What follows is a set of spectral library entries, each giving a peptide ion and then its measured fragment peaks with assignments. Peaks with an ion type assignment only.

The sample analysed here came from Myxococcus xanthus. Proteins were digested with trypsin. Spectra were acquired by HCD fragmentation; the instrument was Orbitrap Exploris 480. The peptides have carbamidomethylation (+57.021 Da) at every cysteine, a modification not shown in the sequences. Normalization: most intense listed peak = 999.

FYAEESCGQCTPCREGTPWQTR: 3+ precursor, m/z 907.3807
259.094 22 int. EE
283.144 899 a(2)
311.138 441 b(2)
330.130 68 int. AEE
364.151 52 int. YAE
382.176 175 b(3)
483.225 37 a(4)
493.198 27 int. YAEE
511.223 76 b(4)
612.265 18 a(5)
640.264 35 b(5)
687.365 85 y(5)
694.330 275 y(11)++
744.854 129 y(12)++
804.011 37 y(20)+++
824.868 219 y(13)++
845.433 27 y(7)
888.903 76 y(14)++
917.409 296 y(15)++
988.931 34 y(16)-NH3++
997.424 278 y(16)++
1032.439 39 y(17)-NH3++
1040.943 670 y(17)++
1096.463 53 y(18)-H2O++
1105.467 496 y(18)++
1160.990 54 y(19)-H2O++
1161.474 89 y(19)-NH3++
1169.992 456 y(19)++
1196.493 42 y(20)-H2O++
1197.001 76 y(20)-NH3++
1205.512 999 y(20)++
1287.041 85 y(21)++
Estimated confidence: high

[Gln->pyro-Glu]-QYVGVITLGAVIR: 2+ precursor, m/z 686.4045
374.171 345 b(3)
431.192 564 b(4)
502.262 317 a(5)
515.328 366 y(5)
530.260 322 b(5)
628.419 172 y(6)
729.464 726 y(7)
842.548 999 y(8)
998.629 128 y(10)
Estimated confidence: high

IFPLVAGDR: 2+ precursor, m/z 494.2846
261.160 128 b(2)
310.212 68 int. PLV
347.167 75 y(3)
358.211 26 b(3)
364.209 849 y(7)++
381.250 24 int. PLVA
401.178 12 y(4)-NH3
418.204 258 y(4)
437.742 56 y(8)++
517.273 583 y(5)
553.296 16 int. PLVAGD
630.357 243 y(6)
710.386 22 y(7)-NH3
727.409 999 y(7)
874.478 28 y(8)
Estimated confidence: high